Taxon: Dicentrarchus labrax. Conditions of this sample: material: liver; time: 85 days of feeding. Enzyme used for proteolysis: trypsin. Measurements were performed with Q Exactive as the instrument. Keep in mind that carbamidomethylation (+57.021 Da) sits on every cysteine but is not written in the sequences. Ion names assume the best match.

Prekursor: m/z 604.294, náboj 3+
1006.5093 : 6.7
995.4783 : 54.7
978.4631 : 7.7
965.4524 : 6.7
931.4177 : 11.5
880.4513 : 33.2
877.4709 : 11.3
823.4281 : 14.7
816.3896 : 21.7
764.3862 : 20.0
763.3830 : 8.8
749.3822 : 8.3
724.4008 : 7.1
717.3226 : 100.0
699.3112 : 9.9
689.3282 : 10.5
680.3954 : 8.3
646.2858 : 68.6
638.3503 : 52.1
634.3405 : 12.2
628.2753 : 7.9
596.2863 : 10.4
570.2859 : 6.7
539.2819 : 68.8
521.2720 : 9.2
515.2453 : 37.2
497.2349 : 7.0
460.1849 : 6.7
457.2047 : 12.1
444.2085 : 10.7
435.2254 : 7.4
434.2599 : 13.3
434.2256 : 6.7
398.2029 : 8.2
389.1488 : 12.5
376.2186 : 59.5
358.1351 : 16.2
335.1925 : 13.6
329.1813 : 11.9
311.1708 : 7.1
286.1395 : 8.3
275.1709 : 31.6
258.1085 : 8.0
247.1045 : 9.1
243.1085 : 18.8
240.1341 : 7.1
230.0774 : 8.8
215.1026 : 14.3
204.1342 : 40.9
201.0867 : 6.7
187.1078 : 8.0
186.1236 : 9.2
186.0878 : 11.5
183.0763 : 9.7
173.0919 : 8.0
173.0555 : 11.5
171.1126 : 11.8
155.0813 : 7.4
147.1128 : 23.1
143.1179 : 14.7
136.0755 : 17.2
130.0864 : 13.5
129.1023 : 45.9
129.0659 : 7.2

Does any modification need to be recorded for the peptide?
No.

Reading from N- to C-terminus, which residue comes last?
K, that is, lysine.

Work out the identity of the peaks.
y1+ +K = 147.1128; y2+ +G = 204.1342; y3+ +A = 275.1709; y4+ +T = 376.2186; y5+ +Y = 539.2819; y6+ +V = 638.3503; y8+ +GQ = 823.4281; y9+ +G = 880.4513; y10+ +D = 995.4783; b3+ +KEA = 329.1813; b4+ +D = 444.2085; b5+ +A = 515.2453; b6+ +M = 646.2858; b7+ +A = 717.3226; b8+ +V = 816.3896; b9+ +D = 931.4177; y1-H2O+ = 129.1023; y1-NH3+ = 130.0864; y2-H2O+ = 186.1236; y2-NH3+ = 187.1078; y5-H2O+ = 521.2720; y7-NH3+ = 749.3822; b2-H2O+ = 240.1341; b3-H2O+ = 311.1708; b5-H2O+ = 497.2349; b6-H2O+ = 628.2753; b7-H2O+ = 699.3112; b9-H2O++ = 457.2047; a7+ = 689.3282; int(AG) = 129.0659; int(AV-CO) = 143.1179; int(TA-H2O) = 155.0813; int(AV) = 171.1126; int(DG) = 173.0555; int(TA) = 173.0919; int(EA-H2O) = 183.0763; int(GQ) = 186.0878; int(EA) = 201.0867; int(VD) = 215.1026; int(DGG) = 230.0774; int(GGQ) = 243.1085; int(ADA) = 258.1085; int(AVD) = 286.1395; int(DGGQ) = 358.1351; int(ADAM) = 389.1488; int(VYTA) = 435.2254; imm(Y) = 136.0755

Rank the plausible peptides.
{"KEADAMAVDGGQVYTAGK": "99%"}

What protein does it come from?
Serotransferrin (A0A8C4EL87), residues 418 to 435; the same sequence is also encoded elsewhere (other genes: 6).

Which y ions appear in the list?
y1, y2, y3, y4, y5, y6, y8, y9 and y10.

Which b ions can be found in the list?
b3, b4, b5, b6, b7, b8 and b9.